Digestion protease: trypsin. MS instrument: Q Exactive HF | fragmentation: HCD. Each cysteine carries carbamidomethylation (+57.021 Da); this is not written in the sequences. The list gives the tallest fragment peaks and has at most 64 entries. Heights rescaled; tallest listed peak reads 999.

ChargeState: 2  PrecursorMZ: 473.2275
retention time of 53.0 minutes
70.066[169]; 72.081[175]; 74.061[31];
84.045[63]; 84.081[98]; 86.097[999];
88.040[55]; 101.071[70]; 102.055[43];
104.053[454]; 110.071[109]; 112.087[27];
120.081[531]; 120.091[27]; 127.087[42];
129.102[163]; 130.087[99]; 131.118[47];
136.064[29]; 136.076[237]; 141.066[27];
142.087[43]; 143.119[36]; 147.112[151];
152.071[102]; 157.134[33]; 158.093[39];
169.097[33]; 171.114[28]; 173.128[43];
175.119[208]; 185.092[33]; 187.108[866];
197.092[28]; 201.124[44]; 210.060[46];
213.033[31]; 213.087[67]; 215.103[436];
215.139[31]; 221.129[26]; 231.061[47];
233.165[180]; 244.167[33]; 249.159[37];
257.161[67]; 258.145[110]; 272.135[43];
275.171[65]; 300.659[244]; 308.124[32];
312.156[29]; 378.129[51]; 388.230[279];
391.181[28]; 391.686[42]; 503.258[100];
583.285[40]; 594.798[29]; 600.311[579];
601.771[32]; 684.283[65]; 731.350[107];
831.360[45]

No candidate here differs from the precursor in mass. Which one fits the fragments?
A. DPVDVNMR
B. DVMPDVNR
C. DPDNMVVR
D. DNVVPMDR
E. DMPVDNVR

Select B (DVMPDVNR). b and y ions matched: 3 for A, 7 for B, 2 for C, 1 for D and 3 for E.

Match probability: 99%
Ions assigned: [(175.119, "y1 +R"), (388.230, "y3 +VN"), (503.258, "y4 +D"), (600.311, "y5 +P"), (300.659, "y5 2+"), (731.350, "y6 +M"), (215.103, "b2 +DV"), (158.093, "y1-NH3"), (272.135, "y2-NH3"), (583.285, "y5-NH3"), (197.092, "b2-H2O"), (88.040, "a1"), (187.108, "a2"), (185.092, "int PD-CO"), (213.087, "int PD"), (312.156, "int PDV"), (70.066, "imm(P)"), (72.081, "imm(V)"), (104.053, "imm(M)"), (112.087, "imm(R-NH3)")]